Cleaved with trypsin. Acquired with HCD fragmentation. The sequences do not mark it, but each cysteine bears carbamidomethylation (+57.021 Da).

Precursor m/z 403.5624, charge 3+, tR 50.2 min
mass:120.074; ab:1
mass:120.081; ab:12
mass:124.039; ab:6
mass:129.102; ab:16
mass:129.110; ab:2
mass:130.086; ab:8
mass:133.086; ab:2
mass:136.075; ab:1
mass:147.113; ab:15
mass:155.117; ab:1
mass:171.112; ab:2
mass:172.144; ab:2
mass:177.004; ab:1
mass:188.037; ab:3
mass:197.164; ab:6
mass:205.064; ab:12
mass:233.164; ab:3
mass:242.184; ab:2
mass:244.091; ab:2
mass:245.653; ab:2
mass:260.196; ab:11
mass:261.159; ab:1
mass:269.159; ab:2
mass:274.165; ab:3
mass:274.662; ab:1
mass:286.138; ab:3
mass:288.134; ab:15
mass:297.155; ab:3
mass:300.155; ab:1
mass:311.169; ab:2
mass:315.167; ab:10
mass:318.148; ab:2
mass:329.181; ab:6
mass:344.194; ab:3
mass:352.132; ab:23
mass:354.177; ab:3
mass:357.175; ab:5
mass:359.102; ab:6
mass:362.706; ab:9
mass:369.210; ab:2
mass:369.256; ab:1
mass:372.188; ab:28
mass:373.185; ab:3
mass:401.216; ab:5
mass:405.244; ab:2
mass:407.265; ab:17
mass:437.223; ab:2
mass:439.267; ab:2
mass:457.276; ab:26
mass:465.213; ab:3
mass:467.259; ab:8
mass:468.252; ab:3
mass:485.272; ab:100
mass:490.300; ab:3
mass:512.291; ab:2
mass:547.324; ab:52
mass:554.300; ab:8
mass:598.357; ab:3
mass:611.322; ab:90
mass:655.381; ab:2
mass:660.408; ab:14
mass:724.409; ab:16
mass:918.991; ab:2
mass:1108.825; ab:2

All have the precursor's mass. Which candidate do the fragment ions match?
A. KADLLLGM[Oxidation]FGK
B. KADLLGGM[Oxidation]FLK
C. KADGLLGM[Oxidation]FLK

Chosen: C (KADGLLGM[Oxidation]FLK).

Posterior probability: 0.99
Fragment assignments: y1 147.113; y2 260.196; y3 407.265; y4 554.300; y5 611.322; y6 724.409; y6²⁺ 362.706; b3 315.167; b4 372.188; b5 485.272; b6 598.357; b7 655.381; y1-H2O 129.102; y1-NH3 130.086; y2-H2O 242.184; y4-CH4SO 490.300; y5-CH4SO 547.324; y6-CH4SO 660.408; b3-H2O 297.155; b4-H2O 354.177; b5-H2O 467.259; a2 172.144; a4 344.194; a5 457.276; int(GL) 171.112; int(GM[Oxidation]) 205.064; int(FL-CO) 233.164; int(ADG) 244.091; int(FL) 261.159; int(DGL) 286.138; int(LGM[Oxidation]) 318.148; int(GM[Oxidation]F) 352.132; int(ADGL) 357.175; int(LGM[Oxidation]F) 465.213; immonium F 120.081